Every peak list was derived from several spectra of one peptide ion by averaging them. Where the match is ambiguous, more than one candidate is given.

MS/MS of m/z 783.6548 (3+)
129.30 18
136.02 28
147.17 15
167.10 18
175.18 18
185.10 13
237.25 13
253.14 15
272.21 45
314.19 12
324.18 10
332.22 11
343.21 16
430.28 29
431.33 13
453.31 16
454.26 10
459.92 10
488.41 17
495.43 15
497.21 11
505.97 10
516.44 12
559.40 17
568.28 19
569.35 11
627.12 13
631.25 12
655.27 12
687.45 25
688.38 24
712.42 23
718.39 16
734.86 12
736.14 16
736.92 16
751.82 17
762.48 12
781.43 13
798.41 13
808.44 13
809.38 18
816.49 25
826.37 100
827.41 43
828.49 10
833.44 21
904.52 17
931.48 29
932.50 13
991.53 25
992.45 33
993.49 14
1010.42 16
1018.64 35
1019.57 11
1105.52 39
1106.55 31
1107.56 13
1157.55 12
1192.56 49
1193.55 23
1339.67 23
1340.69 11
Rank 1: HDAEDSGNPSFSSSDEQESAPR (0.99)
Modified residues: none; Chemical formula: C93H137N29O43; Matched intensity: 62%; Residues the ladder does not order: H1-D2, P9-S10
What each peak is:
129.30 18 none
136.02 28 none
147.17 15 none
167.10 18 none
175.18 18 y1
185.10 13 none
237.25 13 none
253.14 15 b2
272.21 45 y2
314.19 12 none
324.18 10 b3
332.22 11 none
343.21 16 y3
430.28 29 y4
431.33 13 none
453.31 16 b4
454.26 10 none
459.92 10 none
488.41 17 none
495.43 15 none
497.21 11 none
505.97 10 b10^2+
516.44 12 none
559.40 17 y5
568.28 19 b5
569.35 11 none
627.12 13 none
631.25 12 none
655.27 12 b6
687.45 25 y6
688.38 24 none
712.42 23 b7
718.39 16 none
734.86 12 none
736.14 16 none
736.92 16 none
751.82 17 none
762.48 12 y14^2+
781.43 13 none
798.41 13 y7-18 or a8
808.44 13 b8-18
809.38 18 b8-17
816.49 25 y7
826.37 100 b8
827.41 43 b8 M+1
828.49 10 none
833.44 21 none
904.52 17 none
931.48 29 y8
932.50 13 y8 M+1
991.53 25 none
992.45 33 b10-18
993.49 14 b10-18 M+1
1010.42 16 b10
1018.64 35 y9
1019.57 11 y9 M+1
1105.52 39 y10
1106.55 31 none
1107.56 13 none
1157.55 12 b11
1192.56 49 y11
1193.55 23 y11 M+1
1339.67 23 y12
1340.69 11 y12 M+1

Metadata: Source organism: Zea mays. These are HCD spectra. Fragments were measured at unit resolution, so match them within 0.5 m/z.